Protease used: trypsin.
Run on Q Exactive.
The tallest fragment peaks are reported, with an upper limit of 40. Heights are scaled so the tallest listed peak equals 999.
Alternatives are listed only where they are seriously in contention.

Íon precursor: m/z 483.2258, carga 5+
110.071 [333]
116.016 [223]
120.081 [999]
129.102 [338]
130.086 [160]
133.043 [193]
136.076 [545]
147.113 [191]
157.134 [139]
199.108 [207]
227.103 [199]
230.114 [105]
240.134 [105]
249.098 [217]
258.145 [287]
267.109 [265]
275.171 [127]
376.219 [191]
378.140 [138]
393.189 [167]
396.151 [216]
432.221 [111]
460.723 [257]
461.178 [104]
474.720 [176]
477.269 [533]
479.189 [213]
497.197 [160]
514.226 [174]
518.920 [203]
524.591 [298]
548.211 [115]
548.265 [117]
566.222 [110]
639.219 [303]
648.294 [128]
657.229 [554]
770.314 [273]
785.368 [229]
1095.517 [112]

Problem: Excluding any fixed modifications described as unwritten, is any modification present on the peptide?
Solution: Yes. To report: carbamidomethylation on C5.

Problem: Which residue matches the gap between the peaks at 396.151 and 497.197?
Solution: Observed difference: 101.046. Matching residue: threonine (T). Residue mass: 101.048.

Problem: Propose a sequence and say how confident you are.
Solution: EHETC[+57.0215]LAPELHHGNYFTTQK
Chance of being right: 0.99
Not ruled out: none close

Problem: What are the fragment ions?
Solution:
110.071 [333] imm. H
116.016 [223] ?
120.081 [999] imm. F
129.102 [338] y1-H2O
130.086 [160] y1-NH3
133.043 [193] imm. C(cam)
136.076 [545] imm. Y
147.113 [191] y1
157.134 [139] ?
199.108 [207] int. PE-CO
227.103 [199] int. PE
230.114 [105] int. TQ
240.134 [105] ?
249.098 [217] b2-H2O
258.145 [287] y2-NH3
267.109 [265] b2
275.171 [127] y2
376.219 [191] y3
378.140 [138] b3-H2O
393.189 [167] ?
396.151 [216] b3
432.221 [111] ?
460.723 [257] ?
461.178 [104] ?
474.720 [176] ?
477.269 [533] y4
479.189 [213] b4-H2O
497.197 [160] b4
514.226 [174] ?
518.920 [203] ?
524.591 [298] y13^3
548.211 [115] ?
548.265 [117] y9^2
566.222 [110] ?
639.219 [303] b5-H2O
648.294 [128] ?
657.229 [554] b5
770.314 [273] b6
785.368 [229] ?
1095.517 [112] y9

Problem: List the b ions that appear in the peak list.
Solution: b2, b3, b4, b5 and b6.

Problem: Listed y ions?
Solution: y1, y2, y3, y4, y9 and y13.

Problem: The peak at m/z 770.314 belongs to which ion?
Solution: m/z 770.314 corresponds to b6, i.e. the first 6 residues (EHETCL), charge 1+.

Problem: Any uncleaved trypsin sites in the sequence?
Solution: There are none.